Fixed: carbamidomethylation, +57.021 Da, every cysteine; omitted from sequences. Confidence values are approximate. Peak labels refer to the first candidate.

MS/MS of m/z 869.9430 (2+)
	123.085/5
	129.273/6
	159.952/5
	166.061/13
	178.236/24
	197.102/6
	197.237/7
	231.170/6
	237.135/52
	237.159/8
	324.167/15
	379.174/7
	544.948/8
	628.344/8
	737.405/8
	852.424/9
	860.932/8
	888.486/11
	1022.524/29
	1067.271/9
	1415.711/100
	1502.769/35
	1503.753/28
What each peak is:
y(5)	628.344
y(7)	888.486
y(12)	1415.711
y(13)	1502.769
b(2)	237.135
b(3)	324.167
precursor-H2O^2+	860.932
Rank 1: VHSPDLSDIFPNIER [strong, 90%]
Theoretical neutral mass: 1737.8686 Da | Matched intensity: 56% | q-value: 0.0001 | Protein's organism: Trichoplusia ni | Neutral mass: 1737.871 Da | Order taken from the database: V1-H2, P4-D8, I9-F10, P11-R15

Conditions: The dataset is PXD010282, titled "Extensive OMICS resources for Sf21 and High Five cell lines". The study's record names Spodoptera frugiperda and Trichoplusia ni. Sample details: strain: High Five; material: cells; extract: tryptic peptides, high pH reversed-phase prefractionated; method: MaxQuant Andromeda peak list, HCD FTMS. Enzyme used for proteolysis: trypsin. Charge deconvolution was applied to those fragments whose charge was readable.